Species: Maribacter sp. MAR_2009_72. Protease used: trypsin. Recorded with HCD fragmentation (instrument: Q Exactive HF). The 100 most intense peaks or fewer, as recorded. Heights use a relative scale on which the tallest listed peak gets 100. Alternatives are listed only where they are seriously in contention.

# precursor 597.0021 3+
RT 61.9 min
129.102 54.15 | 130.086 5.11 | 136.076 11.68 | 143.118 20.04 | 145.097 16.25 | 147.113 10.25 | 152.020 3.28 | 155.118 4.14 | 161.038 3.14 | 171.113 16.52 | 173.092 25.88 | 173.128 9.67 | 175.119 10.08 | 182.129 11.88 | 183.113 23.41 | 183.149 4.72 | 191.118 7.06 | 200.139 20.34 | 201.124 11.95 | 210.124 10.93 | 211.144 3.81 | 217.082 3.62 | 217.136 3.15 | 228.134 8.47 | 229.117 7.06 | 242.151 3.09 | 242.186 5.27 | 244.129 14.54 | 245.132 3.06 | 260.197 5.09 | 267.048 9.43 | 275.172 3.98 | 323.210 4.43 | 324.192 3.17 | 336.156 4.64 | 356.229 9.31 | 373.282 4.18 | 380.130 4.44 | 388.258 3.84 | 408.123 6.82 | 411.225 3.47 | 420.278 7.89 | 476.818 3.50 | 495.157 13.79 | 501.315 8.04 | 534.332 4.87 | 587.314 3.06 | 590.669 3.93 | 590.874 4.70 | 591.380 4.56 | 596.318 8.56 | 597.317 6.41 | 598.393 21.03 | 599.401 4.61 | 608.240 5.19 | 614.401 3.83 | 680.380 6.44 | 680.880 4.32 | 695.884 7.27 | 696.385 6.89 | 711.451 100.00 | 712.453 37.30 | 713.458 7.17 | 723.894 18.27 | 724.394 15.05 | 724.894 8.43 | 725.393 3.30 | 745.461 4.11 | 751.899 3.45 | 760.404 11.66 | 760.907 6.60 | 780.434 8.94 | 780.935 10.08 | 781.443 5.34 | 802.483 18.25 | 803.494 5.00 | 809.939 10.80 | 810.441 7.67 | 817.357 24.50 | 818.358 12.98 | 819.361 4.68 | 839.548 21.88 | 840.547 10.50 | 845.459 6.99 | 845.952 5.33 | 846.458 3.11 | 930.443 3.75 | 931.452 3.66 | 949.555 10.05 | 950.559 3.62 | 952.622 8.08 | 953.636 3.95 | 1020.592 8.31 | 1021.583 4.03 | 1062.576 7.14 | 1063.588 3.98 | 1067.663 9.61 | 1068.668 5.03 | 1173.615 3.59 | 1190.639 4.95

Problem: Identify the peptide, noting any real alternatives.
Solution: VAVESIQSDKLMDILK 0.90

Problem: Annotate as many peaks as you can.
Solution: y1-H2O+ at 129.102, a2+ at 143.118, b2+ at 171.113, y13++ at 760.404, y14++ at 809.939, y1+ at 147.113, y14++ M+1 at 810.441, y12++ at 695.884, y9+ at 1062.576, y15++ at 845.459, y12++ M+1 at 696.385, y13++ M+1 at 760.907, a3+ at 242.186, y1-NH3+ at 130.086, y2+ at 260.197, y10+ at 1190.639, y3+ at 373.282, y9+ M+1 at 1063.588, y10-NH3+ at 1173.615, y13-NH3++ at 751.899, y10-NH3++ at 587.314
Further peaks fit a co-eluting peptide: TAAFGFPLIQK (2+), giving b2+ at 173.092, b3+ at 244.129, y2+ at 275.172, y3+ at 388.258, y5+ at 598.393, y6+ at 745.461, y7+ at 802.483, y8+ at 949.555, y9+ at 1020.592